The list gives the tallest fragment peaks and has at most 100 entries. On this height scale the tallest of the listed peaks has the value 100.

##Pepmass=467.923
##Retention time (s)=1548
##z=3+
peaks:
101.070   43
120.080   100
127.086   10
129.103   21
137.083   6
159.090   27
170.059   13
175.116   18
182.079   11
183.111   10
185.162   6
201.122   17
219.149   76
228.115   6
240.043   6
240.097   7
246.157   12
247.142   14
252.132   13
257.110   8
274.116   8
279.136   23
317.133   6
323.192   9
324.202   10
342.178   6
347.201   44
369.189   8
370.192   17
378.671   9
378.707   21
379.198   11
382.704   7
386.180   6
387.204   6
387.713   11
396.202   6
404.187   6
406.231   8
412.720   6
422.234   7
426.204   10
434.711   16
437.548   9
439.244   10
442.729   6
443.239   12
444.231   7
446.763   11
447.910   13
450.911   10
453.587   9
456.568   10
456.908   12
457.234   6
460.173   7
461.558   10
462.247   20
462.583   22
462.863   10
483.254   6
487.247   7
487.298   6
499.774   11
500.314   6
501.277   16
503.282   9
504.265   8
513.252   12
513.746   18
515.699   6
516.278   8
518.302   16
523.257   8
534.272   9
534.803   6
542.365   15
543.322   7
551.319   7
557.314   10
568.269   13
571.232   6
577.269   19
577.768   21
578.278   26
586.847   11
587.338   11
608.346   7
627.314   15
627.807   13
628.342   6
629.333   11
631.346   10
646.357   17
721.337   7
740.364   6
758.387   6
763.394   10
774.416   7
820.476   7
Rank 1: QIWSLEKLDNR
ID confidence: 0.40
Lower-ranked matches: TVQAGLGQADALTR as its M+1 isotope (prob. 0.10)
More than one sequence is compatible with the scan.
Observed mass: 1400.747 Da
Fragment matches under the best match: y1 175.116; y3 404.187; y5^2+ 323.192; y6 774.416; y6^2+ 387.713; b5 628.342; b7^2+ 443.239; y3-18 386.180; y6-18^2+ 378.707; y6-17^2+ 379.198; b6-17 740.364; a1 101.070; prec-17^3+ 462.247; immonium W 159.090; prec-17^3+ isotope 462.583

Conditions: This sample is of Homo sapiens origin. Recorded for this sample: strain: HepaRG; material: differentiated HepaRG cells. Proteins were subjected to digestion with trypsin. Measured on 6550 iFunnel Q-TOF LC/MS.